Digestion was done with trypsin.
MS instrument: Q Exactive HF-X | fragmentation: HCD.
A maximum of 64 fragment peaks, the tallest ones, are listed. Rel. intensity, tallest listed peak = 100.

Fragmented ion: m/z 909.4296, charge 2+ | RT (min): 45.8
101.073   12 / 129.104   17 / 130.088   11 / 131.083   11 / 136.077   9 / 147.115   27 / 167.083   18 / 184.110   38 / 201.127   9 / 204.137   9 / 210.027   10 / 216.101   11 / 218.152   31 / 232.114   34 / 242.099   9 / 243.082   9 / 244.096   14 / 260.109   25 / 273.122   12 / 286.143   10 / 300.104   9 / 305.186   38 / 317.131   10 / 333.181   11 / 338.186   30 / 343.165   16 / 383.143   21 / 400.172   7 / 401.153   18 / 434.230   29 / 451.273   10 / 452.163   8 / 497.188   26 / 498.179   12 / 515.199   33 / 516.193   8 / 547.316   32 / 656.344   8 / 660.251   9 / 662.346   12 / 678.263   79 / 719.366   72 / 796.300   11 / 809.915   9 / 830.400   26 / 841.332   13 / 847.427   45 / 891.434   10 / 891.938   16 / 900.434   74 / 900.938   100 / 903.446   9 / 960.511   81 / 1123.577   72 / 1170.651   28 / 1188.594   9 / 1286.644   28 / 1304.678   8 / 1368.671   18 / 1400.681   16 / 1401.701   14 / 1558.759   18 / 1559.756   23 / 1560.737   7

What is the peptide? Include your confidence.
QMGTNYYLQGDIESAK
Confidence: 90%

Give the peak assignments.
parent-H2O++ isotope = 900.938, y9 = 960.511, b6-NH3 = 678.263, parent-H2O++ = 900.434, y7 = 719.366, y10 = 1123.577, y8 = 847.427, y3 = 305.186, a2 = 232.114, b5-NH3 = 515.199, y5 = 547.316, y2 = 218.152, y4 = 434.230, y11 = 1286.644, y1 = 147.115, y8-NH3 = 830.400, b2 = 260.109, y14 isotope = 1559.756, b4-NH3 = 401.153, y14 = 1558.759, y1-H2O = 129.104, y12 = 1400.681, b7-NH3 = 841.332, int. GTN = 273.122, a1 = 101.073, y6 = 662.346, y1-NH3 = 130.088, int. TN = 216.101, b3 = 317.131, int. GDI = 286.143, y2-NH3 = 201.127, b3-NH3 = 300.104, b2-H2O = 242.099, b2-NH3 = 243.082, imm. Y = 136.077, b4-H2O = 400.172